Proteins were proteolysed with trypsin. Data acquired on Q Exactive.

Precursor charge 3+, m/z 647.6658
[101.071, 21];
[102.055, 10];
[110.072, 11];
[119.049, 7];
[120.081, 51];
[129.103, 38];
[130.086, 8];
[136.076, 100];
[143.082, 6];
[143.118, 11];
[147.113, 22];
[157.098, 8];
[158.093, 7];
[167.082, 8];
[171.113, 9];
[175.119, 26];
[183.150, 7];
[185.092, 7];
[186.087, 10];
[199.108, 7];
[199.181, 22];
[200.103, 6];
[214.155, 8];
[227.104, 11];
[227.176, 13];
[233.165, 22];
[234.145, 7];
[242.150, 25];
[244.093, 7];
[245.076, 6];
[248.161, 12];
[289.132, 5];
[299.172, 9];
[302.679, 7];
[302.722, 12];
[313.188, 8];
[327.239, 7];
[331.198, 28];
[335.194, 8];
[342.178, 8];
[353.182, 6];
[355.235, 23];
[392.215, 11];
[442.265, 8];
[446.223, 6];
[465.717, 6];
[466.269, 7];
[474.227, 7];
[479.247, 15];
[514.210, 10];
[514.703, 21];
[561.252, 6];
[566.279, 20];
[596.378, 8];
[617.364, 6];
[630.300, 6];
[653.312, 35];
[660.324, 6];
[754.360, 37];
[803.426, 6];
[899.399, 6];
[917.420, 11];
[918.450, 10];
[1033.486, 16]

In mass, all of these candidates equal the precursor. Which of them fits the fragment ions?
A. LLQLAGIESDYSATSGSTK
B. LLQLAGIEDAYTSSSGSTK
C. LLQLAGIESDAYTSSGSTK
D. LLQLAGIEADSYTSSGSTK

Option B.

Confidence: firm, 99%
Annotated peaks: Q immonium 101.071, E immonium 102.055, y1-H2O+ 129.103, y1-NH3+ 130.086, Y immonium 136.076, y1+ 147.113, a2+ 199.181, b2+ 227.176, int. LAG 242.150, y2+ 248.161, int. QLA 313.188, a3+ 327.239, y3+ 335.194, b3+ 355.235, y4+ 392.215, y5+ 479.247, y6+ 566.279, b6+ 596.378, y7+ 653.312, y8+ 754.360, y9+ 917.420